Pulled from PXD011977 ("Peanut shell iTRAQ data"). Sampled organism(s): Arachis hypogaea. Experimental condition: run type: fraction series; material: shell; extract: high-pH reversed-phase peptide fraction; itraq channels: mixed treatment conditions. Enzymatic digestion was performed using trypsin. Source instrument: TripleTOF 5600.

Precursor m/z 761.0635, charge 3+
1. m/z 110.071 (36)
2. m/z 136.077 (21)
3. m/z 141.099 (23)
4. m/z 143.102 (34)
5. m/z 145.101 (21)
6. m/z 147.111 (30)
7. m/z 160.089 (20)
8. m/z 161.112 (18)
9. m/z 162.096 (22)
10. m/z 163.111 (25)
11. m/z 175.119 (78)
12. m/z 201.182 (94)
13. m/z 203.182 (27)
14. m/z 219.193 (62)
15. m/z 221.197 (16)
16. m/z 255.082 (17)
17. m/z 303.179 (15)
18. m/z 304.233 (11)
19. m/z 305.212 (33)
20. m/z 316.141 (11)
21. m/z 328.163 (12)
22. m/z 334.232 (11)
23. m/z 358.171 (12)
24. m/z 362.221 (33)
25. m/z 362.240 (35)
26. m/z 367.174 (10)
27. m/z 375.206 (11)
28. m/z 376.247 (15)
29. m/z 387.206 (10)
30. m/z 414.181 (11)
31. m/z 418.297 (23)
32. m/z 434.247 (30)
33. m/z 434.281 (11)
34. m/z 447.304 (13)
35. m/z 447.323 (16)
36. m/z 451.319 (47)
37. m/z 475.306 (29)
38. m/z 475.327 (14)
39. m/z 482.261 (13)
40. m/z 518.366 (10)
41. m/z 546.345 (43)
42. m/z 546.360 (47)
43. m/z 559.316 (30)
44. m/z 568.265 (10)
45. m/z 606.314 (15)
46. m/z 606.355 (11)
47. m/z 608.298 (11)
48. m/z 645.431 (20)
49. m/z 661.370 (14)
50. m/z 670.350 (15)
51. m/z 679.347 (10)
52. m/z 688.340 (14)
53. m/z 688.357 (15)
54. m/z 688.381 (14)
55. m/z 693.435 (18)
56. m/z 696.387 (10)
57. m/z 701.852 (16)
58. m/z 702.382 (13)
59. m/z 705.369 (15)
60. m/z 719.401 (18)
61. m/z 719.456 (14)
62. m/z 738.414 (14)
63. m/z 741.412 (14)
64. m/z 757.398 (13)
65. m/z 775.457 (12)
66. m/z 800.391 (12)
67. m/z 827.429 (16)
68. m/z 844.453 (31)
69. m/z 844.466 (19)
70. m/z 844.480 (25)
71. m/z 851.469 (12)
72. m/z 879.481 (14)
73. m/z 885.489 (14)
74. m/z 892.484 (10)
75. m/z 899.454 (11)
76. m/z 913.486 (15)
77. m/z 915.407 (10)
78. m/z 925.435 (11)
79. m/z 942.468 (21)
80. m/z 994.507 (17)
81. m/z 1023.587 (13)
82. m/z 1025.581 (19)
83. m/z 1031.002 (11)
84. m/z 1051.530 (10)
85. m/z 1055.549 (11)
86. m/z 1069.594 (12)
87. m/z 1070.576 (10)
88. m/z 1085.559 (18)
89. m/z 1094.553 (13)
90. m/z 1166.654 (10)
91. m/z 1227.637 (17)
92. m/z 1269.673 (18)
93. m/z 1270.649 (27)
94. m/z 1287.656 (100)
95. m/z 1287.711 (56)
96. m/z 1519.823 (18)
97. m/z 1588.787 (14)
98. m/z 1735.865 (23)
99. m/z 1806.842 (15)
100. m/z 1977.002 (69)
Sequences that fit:
1. (+304.21)-GLAFGEN(+0.98)GASLDREALAER: 99%
PTMs: an iTRAQ 8-plex tag on the N-terminus and deamidation on N7
Monoisotopic mass: 2280.1653 Da
Intensity explained: 30%
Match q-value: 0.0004
Neutral mass: 2280.169 Da
Stretches of unproven order: G5-E6, A9-D12, A15-L16, A17-E18
Labelled peaks: y1 (175.12) | cleaved tag (305.21) | y3-NH3 (358.17) | b1 (362.24) | y3 (375.21) | a2 (447.32) | b2 (475.33) | a3 (518.37) | b3 (546.36) | y5 (559.32) | y6-H2O (670.35) | y6 (688.36) | b4 (693.44) | y13++ (701.85) | y7-NH3 (827.43) | y7 (844.47) | b6 (879.48) | y8-NH3 (942.47) | b7 (994.51) | b8 (1051.53) | y9-NH3 (1055.55) | y12-H2O (1269.67) | y12-NH3 (1270.65) | y12 (1287.66) | y15 (1588.79) | y17 (1806.84)